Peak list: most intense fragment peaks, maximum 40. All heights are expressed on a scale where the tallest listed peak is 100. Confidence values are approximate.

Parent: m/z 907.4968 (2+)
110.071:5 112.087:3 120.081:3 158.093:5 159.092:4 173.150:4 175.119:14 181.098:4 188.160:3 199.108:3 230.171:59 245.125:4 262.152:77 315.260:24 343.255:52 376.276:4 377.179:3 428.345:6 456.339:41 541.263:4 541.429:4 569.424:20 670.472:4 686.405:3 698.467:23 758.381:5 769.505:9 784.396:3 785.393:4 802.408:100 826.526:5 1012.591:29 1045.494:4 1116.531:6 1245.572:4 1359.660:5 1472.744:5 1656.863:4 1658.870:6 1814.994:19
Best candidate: [TMT6plex]-LLLEAGADPTVQDSR (confidence 0.99)
Precursor mass error: +0.3 ppm
Backbone bonds with an ion: 10 of 14
From protein: tRNA endonuclease ANKZF1 (ANKZF1, Q9H8Y5)
Organism: Homo sapiens
Observed mass: 1812.979 Da
Residues whose order the peaks leave open: A7-D8, P9-Q12
Marked peaks: [(112.087, "imm(R-NH3)"), (158.093, "y(1)-NH3"), (175.119, "y(1)"), (181.098, "internal PT-H2O"), (199.108, "internal PT"), (230.171, "intact tag"), (245.125, "y(2)-NH3"), (262.152, "y(2)"), (315.260, "a(1)"), (343.255, "b(1)"), (377.179, "y(3)"), (428.345, "a(2)"), (456.339, "b(2)"), (541.263, "internal PTVQD"), (541.429, "a(3)"), (569.424, "b(3)"), (670.472, "a(4)"), (698.467, "b(4)"), (769.505, "b(5)"), (784.396, "y(7)-H2O"), (802.408, "y(7)"), (826.526, "b(6)"), (1012.591, "b(8)"), (1045.494, "y(10)"), (1116.531, "y(11)"), (1245.572, "y(12)")]

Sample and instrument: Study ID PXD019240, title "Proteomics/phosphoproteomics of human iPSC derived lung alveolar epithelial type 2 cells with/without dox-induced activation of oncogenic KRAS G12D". Taxonomy: Homo sapiens. Experimental condition: strain: iPSC line with NKX2-1 GFP and SFTPC tdTomato reporters; material: iPSC-derived alveolar epithelial type 2 cells; genotype: doxycycline-inducible KRAS G12D in AAVS1; extract: whole proteome; tmt mix: doxycycline vs vehicle. The peptides come from proteins digested with trypsin. Instrument used: Q Exactive HF-X. Peaks come from MaxQuant's processed lists, in which most multiply charged fragments are given as 1+.